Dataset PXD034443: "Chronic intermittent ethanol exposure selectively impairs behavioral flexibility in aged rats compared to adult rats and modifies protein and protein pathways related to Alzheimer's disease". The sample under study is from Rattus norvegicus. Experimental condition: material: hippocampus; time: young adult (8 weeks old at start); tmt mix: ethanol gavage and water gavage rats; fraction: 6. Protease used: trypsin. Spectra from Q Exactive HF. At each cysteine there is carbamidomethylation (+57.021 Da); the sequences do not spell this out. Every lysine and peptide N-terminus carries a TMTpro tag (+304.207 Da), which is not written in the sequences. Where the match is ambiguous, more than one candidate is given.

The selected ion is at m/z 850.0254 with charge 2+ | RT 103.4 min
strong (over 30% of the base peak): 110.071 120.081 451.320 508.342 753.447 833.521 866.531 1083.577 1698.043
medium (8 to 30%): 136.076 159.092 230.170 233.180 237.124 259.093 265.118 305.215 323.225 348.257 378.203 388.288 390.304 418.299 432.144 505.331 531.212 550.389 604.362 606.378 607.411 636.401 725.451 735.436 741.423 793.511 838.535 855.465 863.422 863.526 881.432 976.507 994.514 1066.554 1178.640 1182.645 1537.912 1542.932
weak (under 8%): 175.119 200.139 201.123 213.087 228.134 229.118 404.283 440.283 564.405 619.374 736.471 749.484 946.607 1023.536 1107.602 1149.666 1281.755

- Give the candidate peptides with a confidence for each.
  ISTFIPWVK
Conf.: 99%

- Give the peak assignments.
  833.521 → y4
451.320 → y1
866.531 → b5
753.447 → b4
120.081 → immonium F
418.299 → b1
305.215 → intact tag
550.389 → y2
606.378 → b3
725.451 → a4
838.535 → a5
159.092 → immonium W
505.331 → b2
390.304 → a1
735.436 → b4-H2O
946.607 → y5
736.471 → y3
1149.666 → b7
1281.755 → y8

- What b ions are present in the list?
  b1, b2, b3, b4, b5 and b7.

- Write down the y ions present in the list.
  y1, y2, y3, y4, y5 and y8.

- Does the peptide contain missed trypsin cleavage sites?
  No missed cleavages.